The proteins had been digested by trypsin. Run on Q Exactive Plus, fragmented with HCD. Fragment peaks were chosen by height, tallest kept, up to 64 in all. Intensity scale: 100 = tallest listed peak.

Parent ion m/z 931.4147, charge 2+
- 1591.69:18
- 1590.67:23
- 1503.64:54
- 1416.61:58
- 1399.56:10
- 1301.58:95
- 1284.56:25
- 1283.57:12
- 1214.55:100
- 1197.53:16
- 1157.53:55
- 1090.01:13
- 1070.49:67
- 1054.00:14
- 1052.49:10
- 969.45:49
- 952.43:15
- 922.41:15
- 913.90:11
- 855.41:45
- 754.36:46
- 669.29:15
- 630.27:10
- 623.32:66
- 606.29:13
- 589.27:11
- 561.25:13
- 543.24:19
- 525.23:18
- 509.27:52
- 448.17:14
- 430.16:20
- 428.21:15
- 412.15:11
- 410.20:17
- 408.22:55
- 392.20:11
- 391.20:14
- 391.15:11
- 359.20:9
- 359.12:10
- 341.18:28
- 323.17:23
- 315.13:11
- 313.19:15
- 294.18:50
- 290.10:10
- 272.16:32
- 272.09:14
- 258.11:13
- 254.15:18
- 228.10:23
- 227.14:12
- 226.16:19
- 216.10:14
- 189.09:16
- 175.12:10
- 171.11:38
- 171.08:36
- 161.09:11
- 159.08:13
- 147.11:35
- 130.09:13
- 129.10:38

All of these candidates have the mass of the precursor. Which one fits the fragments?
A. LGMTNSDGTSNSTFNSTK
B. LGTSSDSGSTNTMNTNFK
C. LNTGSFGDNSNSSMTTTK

B - LGTSSDSGSTNTMNTNFK. Matches (b and y ions) = 2 for A, 19 for B and 2 for C.

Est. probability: 90%
Annotated peaks:
y1-H2O	129.10
y1-NH3	130.09
y1	147.11
int. GT	159.08
int. TS-CO	161.09
int. TS-H2O	171.08
b2	171.11
int. TS	189.09
int. TN	216.10
b3-H2O	254.15
int. SSD-H2O	272.09
b3	272.16
int. SSD	290.10
y2	294.18
b4-H2O	341.18
b4	359.20
int. TSSD	391.15
y3-NH3	391.20
y3	408.22
b5-H2O	428.21
y4	509.27
b6-H2O	543.24
b6	561.25
y5-NH3	606.29
y5	623.32
b7-H2O	630.27
y6	754.36
y7	855.41
precursor-H2O^2	922.41
y8	969.45
y9-H2O	1052.49
y9	1070.49
y10	1157.53
y11-NH3	1197.53
y11	1214.55
y12-H2O	1283.57
y12-NH3	1284.56
y12	1301.58
y13	1416.61
y14	1503.64
y15	1590.67